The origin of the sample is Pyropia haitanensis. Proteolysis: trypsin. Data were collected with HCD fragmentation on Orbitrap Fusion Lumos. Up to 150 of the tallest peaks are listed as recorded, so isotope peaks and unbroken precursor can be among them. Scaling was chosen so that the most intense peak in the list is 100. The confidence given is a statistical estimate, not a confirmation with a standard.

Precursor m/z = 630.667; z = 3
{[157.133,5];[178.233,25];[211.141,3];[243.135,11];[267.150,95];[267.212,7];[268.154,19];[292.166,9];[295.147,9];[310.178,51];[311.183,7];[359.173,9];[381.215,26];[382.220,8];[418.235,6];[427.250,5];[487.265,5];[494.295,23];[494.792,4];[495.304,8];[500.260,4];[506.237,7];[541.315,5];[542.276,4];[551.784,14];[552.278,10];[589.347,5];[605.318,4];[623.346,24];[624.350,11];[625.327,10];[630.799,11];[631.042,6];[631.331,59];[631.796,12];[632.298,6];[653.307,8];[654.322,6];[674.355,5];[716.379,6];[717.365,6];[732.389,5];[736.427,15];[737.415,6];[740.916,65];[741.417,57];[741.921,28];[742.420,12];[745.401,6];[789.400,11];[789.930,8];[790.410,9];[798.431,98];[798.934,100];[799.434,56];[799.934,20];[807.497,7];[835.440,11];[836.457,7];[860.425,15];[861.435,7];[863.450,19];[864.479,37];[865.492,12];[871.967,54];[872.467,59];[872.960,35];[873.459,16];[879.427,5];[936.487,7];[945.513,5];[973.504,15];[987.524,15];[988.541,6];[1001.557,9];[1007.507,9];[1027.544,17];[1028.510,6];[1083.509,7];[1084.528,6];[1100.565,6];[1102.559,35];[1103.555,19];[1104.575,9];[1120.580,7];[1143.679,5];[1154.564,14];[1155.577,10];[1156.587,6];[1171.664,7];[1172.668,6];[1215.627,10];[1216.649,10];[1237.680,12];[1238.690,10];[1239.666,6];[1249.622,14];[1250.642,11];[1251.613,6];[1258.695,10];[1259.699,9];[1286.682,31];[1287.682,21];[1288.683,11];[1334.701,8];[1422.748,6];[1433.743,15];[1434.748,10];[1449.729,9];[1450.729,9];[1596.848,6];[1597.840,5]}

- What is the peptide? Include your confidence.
  FFDSRPLYGAIELAYK - confident, 99%

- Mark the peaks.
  [(310.18, "y(2)"), (381.22, "y(3)"), (494.30, "y(4)"), (623.35, "y(5)"), (736.43, "y(6)"), (864.48, "y(8)"), (1027.54, "y(9)"), (1237.68, "y(11)"), (740.92, "y(13)^2"), (798.43, "y(14)^2"), (871.97, "y(15)^2"), (295.15, "b(2)"), (653.31, "b(5)"), (863.45, "b(7)"), (1083.51, "b(9)"), (542.28, "b(9)^2"), (1154.56, "b(10)"), (292.17, "y(2)-H2O"), (605.32, "y(5)-H2O"), (732.39, "y(13)-NH3^2"), (789.93, "y(14)-NH3^2"), (1249.62, "b(11)-H2O"), (1250.64, "b(11)-NH3"), (625.33, "b(11)-H2O^2"), (267.15, "a(2)"), (243.14, "int(IE)"), (506.24, "int(FDSR)"), (268.15, "a(2) 13C"), (311.18, "y(2) 13C"), (382.22, "y(3) 13C"), (624.35, "y(5) 13C"), (741.42, "y(13)^2 13C"), (741.92, "y(13)^2 13C2"), (742.42, "y(13)^2 13C3"), (798.93, "y(14)^2 13C"), (799.43, "y(14)^2 13C2"), (799.93, "y(14)^2 13C3"), (872.47, "y(15)^2 13C"), (1238.69, "y(11) 13C")]

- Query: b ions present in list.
  b2, b5, b7, b9 and b10.